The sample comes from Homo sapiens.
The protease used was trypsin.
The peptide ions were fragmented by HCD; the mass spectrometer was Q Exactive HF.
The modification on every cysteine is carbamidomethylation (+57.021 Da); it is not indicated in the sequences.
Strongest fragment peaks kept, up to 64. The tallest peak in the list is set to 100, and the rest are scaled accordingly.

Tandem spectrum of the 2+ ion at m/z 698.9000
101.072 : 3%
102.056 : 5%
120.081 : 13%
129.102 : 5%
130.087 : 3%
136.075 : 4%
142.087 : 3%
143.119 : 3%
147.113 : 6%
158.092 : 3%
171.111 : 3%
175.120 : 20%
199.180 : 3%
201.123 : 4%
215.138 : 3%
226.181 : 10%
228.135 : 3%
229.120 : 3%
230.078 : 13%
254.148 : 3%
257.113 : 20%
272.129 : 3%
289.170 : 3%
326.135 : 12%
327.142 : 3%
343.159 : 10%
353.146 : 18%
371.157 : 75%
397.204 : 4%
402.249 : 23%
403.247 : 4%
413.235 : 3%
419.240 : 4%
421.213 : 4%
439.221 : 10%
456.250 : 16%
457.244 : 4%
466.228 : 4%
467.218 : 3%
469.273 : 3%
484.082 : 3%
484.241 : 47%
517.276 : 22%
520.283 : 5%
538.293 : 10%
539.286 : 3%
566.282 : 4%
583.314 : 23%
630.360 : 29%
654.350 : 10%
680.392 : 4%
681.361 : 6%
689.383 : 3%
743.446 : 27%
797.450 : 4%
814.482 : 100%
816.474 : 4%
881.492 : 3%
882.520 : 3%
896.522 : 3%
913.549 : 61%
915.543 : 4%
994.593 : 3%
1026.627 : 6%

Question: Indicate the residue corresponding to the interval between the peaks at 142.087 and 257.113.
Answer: Spacing 115.026 -> aspartate (D), residue mass 115.027.

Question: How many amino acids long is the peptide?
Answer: Length: 12 residues.

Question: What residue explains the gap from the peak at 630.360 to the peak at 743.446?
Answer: Between the peaks lies a gap of 113.086, matching leucine or isoleucine (L/I), for which the residue mass is 113.084.

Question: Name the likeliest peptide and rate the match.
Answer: (fo)-LDNLVAILDINR (prob. 85%); or anything else (prob. 15%)

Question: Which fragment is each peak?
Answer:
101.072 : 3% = ?
102.056 : 5% = ?
120.081 : 13% = ?
129.102 : 5% = ?
130.087 : 3% = ?
136.075 : 4% = ?
142.087 : 3% = b1
143.119 : 3% = ?
147.113 : 6% = ?
158.092 : 3% = y1-NH3
171.111 : 3% = ?
175.120 : 20% = y1
199.180 : 3% = ?
201.123 : 4% = ?
215.138 : 3% = ?
226.181 : 10% = ?
228.135 : 3% = internal NL
229.120 : 3% = a2
230.078 : 13% = internal DN
254.148 : 3% = ?
257.113 : 20% = b2
272.129 : 3% = ?
289.170 : 3% = ?
326.135 : 12% = ?
327.142 : 3% = ?
343.159 : 10% = a3
353.146 : 18% = b3-H2O
371.157 : 75% = b3
397.204 : 4% = ?
402.249 : 23% = y3
403.247 : 4% = ?
413.235 : 3% = ?
419.240 : 4% = ?
421.213 : 4% = ?
439.221 : 10% = ?
456.250 : 16% = a4
457.244 : 4% = ?
466.228 : 4% = b4-H2O
467.218 : 3% = b4-NH3
469.273 : 3% = ?
484.082 : 3% = ?
484.241 : 47% = b4
517.276 : 22% = y4
520.283 : 5% = ?
538.293 : 10% = ?
539.286 : 3% = ?
566.282 : 4% = b5-NH3
583.314 : 23% = b5
630.360 : 29% = y5
654.350 : 10% = b6
680.392 : 4% = ?
681.361 : 6% = ?
689.383 : 3% = ?
743.446 : 27% = y6
797.450 : 4% = y7-NH3
814.482 : 100% = y7
816.474 : 4% = ?
881.492 : 3% = ?
882.520 : 3% = ?
896.522 : 3% = y8-NH3
913.549 : 61% = y8
915.543 : 4% = ?
994.593 : 3% = ?
1026.627 : 6% = y9

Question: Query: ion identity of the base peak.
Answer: The annotation at m/z 814.482 is y7, which stands for the last 7 residues (AILDINR), charge 1+.

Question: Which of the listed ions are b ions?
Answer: b1, b2, b3, b4, b5 and b6.

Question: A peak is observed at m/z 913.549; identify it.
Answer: m/z 913.549 is labelled y8, which refers to the last 8 residues (VAILDINR), charge 1+.